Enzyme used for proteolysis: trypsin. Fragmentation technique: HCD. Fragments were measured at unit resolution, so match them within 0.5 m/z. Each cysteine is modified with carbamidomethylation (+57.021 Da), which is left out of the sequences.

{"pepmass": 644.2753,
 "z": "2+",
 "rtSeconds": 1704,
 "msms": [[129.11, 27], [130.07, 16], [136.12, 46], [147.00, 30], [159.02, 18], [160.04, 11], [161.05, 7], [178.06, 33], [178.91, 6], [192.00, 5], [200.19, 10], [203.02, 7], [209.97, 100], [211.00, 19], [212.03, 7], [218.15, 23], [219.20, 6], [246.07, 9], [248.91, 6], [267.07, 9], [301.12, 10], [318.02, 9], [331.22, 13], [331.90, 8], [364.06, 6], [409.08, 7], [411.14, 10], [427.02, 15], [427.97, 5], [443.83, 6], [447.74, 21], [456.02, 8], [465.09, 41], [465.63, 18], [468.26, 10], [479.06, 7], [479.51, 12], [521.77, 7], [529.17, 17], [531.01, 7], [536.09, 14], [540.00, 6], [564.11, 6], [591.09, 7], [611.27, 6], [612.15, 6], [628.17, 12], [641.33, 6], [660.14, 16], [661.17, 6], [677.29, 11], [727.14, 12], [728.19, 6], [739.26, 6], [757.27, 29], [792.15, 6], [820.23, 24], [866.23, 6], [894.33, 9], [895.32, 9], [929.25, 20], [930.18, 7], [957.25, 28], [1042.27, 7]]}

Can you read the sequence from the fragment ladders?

The precursor appears at m/z 644.2753 with charge 2+; its neutral mass is 1286.536 Da.

y series, reading in from the C-terminus, initial value water plus a proton (19.018):
y1 147.00: +127.98 = K/Q
y2 218.15: +71.15 = A
y3 331.22: +113.07 = L/I
y4 468.26: +137.04 = H
y5 628.17: +159.91 = C(+57.02)
y6 757.27: +129.10 = E
y7 894.33: +137.06 = H
Gap from the last y ion to MH+: 393.21 = an open gap

b series, reading in from the N-terminus, initial value a proton (1.007):
b? 531.01: +530.00 = an open gap
b? 660.14: +129.13 = E
b? 820.23: +160.09 = C(+57.02)
b? 957.25: +137.02 = H
Step from the final b ion to the whole peptide (MH+ - H2O): 312.28 = possibly R + R

These singly charged ions give only part of the sequence: [393.21 Da]HECHLA(K/Q). L is written for L/I.

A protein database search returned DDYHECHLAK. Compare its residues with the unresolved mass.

Gap 393.21 -> DDY (393.117)
The whole peptide comes to 1286.535 Da, against 1286.536 measured.

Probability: 99%
Labelled peaks: 129.11 [y1-H2O] | 136.12 [immonium Y] | 147.00 [y1] | 203.02 [a2] | 218.15 [y2] | 331.22 [y3] | 447.74 [y7++] | 468.26 [y4] | 529.17 [y8++] | 531.01 [b4] | 611.27 [y5-NH3] | 628.17 [y5] | 660.14 [b5] | 661.17 [b5 isotope] | 739.26 [y6-H2O] | 757.27 [y6] | 792.15 [a6] | 820.23 [b6] | 894.33 [y7] | 929.25 [a7] | 957.25 [b7] | 1042.27 [a8]